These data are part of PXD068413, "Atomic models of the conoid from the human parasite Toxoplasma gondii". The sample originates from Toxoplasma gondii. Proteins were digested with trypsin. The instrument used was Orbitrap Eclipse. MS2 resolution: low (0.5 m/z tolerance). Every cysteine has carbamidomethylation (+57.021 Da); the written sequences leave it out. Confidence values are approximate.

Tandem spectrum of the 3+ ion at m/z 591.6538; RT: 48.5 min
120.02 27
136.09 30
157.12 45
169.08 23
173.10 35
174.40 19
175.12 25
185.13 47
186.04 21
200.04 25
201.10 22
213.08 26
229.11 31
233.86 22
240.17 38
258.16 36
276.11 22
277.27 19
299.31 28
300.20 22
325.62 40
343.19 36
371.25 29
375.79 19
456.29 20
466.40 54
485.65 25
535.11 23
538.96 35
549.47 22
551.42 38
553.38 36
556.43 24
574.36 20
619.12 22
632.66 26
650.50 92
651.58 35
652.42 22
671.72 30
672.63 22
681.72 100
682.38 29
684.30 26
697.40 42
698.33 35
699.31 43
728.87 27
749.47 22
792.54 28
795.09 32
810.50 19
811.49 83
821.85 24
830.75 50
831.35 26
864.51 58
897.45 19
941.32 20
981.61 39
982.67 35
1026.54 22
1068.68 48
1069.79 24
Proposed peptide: IANLPYHSQVPSPPPR (99%)
Modifications: none
Formula: C81H125N23O22
Calculated monoisotopic mass: 1771.9370 Da
Precursor error: +1.5 ppm
From protein: Cg8 family protein (TGME49_262640, A0A125YRH6)
Position in protein: 29-44
Species: Toxoplasma gondii
Assigned peaks:
ion	m/z
imm(Y)	136.09
a2 or y1-H2O	157.12
y1	175.12
b2	185.13
y4(2+)	233.86
b3	299.31
y4	466.40
y10(2+)	551.42
y5	553.38
y6	650.50
y6+i	651.58
y12(2+)	681.72
y7	749.47
b7-NH3	792.54
y14(2+)	795.09
y15(2+)	830.75